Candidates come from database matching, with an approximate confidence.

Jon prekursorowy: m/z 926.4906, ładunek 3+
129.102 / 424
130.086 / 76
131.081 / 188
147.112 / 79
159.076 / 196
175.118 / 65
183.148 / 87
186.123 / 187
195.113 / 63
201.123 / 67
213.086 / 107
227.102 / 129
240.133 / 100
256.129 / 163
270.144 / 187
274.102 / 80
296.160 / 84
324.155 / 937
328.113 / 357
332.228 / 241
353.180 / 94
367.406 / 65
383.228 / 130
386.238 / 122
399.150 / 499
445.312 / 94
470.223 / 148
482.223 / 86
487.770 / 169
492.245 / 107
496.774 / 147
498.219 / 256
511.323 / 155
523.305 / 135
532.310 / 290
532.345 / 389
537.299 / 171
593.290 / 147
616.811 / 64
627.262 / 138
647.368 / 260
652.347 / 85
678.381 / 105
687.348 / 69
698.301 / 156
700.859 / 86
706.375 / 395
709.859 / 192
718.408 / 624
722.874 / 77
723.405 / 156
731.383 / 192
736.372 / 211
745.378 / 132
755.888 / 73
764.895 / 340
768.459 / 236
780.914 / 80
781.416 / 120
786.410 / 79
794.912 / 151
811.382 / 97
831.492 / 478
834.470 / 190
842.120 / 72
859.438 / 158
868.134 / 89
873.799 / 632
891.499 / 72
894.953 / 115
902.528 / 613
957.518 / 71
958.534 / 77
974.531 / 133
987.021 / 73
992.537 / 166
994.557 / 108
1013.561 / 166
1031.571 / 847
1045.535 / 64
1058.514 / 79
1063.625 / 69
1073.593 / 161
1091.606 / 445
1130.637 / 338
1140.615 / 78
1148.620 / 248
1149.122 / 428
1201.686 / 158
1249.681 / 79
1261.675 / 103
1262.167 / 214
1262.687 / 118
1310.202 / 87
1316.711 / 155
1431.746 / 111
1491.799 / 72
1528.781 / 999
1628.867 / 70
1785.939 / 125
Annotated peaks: 147.112 = y1 +K, 332.228 = y3 +GK, 445.312 = y4 +L, 532.345 = y5 +S, 647.368 = y6 +D, 718.408 = y7 +A, 831.492 = y8 +L, 902.528 = y9 +A, 1031.571 = y10 +E, 1130.637 = y11 +V, 1201.686 = y12 +A, 1316.711 = y13 +D, 1431.746 = y14 +D, 1528.781 = y15 +P, 764.895 = y15^2+, 1785.939 = y18 +GTV, 957.518 = y19^2+ +K, 1148.620 = y23^2+, 1261.675 = y25^2+ +PE, 1310.202 = y26^2+ +P, 873.799 = y26^3+, 159.076 = b2 +SA, 256.129 = b3 +P, 353.180 = b4 +P, 482.223 = b5 +E, 992.537 = b10, 496.774 = b10^2+, 1249.681 = b13 +GTV, 731.383 = b15^2+ +PD, 129.102 = y1-H2O, 130.086 = y1-NH3, 1013.561 = y10-H2O, 755.888 = y15-H2O^2+, 974.531 = b10-H2O, 487.770 = b10-H2O^2+, 722.874 = b15-NH3^2+, 131.081 = a2, 186.123 = KG internal, 195.113 = PP internal, 201.123 = TV internal, 213.086 = PD internal, 227.102 = PE internal, 270.144 = PAT internal, 274.102 = ADS internal, 324.155 = PPE internal, 328.113 = PDD internal, 383.228 = PATL internal, 386.238 = KGTV internal, 399.150 = PDDA internal, 492.245 = PPEPA internal, 498.219 = PDDAV internal, 511.323 = PATLK internal, 593.290 = PPEPAT internal, 627.262 = PDDAVE internal, 1149.122 = y23^2+ iso1, 1262.167 = y25^2+ iso1
Top hit: SAPPEPATLKGTVPDDAVEALADSLGKK
Match probability: 99%
Bonds covered: 20 of 27; Organism: Homo sapiens; Measured neutral mass: 2776.450 Da

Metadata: Sample origin: Homo sapiens. Conditions of this sample: clinical group: histologically normal; time: fetal; material: heart; extract: basic reversed-phase peptide fractionation; method: basic reversed-phase fractionation, LTQ Orbitrap Elite; fraction: 05. Fragmentation by HCD.